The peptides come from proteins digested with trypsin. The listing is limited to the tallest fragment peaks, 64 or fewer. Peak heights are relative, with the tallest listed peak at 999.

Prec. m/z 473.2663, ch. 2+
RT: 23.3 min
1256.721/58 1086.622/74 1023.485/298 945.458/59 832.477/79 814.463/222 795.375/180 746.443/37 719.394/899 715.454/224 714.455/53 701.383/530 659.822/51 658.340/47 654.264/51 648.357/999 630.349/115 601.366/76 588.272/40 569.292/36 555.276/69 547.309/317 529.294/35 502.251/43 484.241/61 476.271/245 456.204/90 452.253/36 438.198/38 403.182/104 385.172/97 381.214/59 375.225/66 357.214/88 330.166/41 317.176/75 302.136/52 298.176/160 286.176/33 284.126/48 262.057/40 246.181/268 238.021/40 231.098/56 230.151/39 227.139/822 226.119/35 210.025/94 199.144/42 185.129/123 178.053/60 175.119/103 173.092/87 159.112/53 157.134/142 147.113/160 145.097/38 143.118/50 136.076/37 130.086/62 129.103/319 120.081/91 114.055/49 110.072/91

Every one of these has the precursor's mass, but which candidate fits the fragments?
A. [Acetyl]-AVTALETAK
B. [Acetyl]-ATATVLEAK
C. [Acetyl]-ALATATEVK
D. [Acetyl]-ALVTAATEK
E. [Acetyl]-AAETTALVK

[Acetyl]-ALATATEVK, listed as C. Matches among the b and y ions: 3 for A, 3 for B, 11 for C, 5 for D and 4 for E.

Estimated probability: 0.99
Identified fragments: 114.06 b1, 129.10 y1-H2O, 130.09 y1-NH3, 145.10 int. AT-CO, 147.11 y1, 157.13 int. LA-CO, 173.09 int. AT, 185.13 int. LA, 199.14 a2, 227.14 b2, 231.10 int. TE, 246.18 y2, 284.13 int. ATE-H2O, 286.18 int. LAT, 298.18 b3, 302.14 int. ATE, 330.17 int. TEV, 357.21 y3-H2O, 375.23 y3, 381.21 b4-H2O, 403.18 int. TATE, 452.25 b5-H2O, 476.27 y4, 529.29 y5-H2O, 547.31 y5, 630.35 y6-H2O, 648.36 y6, 701.38 y7-H2O, 719.39 y7, 814.46 y8-H2O, 832.48 y8